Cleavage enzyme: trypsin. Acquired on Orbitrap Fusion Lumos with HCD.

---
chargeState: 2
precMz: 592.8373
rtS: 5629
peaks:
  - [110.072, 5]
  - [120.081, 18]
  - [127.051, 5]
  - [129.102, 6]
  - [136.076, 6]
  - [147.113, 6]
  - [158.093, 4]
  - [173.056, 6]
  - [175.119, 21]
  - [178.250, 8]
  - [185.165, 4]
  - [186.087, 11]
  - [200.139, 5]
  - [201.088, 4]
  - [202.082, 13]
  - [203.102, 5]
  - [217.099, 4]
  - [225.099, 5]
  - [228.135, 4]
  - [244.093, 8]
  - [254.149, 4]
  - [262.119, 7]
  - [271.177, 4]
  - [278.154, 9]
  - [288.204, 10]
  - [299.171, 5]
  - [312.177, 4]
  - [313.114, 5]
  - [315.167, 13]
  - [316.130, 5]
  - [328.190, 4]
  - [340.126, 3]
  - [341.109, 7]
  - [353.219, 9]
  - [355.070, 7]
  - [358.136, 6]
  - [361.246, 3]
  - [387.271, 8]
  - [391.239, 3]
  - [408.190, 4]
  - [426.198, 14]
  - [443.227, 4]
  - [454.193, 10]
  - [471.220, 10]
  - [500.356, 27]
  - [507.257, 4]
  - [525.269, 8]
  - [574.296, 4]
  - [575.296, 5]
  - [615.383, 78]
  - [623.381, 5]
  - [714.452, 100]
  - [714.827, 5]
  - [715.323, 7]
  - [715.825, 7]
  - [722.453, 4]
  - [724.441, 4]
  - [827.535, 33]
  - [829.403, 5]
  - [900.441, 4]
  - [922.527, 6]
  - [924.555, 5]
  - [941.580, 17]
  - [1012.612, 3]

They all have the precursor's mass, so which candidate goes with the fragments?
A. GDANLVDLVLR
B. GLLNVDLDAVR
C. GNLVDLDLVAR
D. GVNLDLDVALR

GDANLVDLVLR, labeled A.

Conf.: confident
Marked peaks: y6 at 714.452, y5 at 615.383, y7 at 827.535, y4 at 500.356, y1 at 175.119, y8 at 941.580, internal AN at 186.087, b5 at 471.220, y2 at 288.204, b5-NH3 at 454.193, y3 at 387.271, b3 at 244.093, b4-NH3 at 341.109, b4 at 358.136, b2 at 173.056, y8-NH3 at 924.555, internal ANL at 299.171, internal NL-CO at 200.139, a5 at 443.227, y2-NH3 at 271.177, internal LVD at 328.190, internal NL at 228.135, y1-NH3 at 158.093, b4-H2O at 340.126, y9 at 1012.612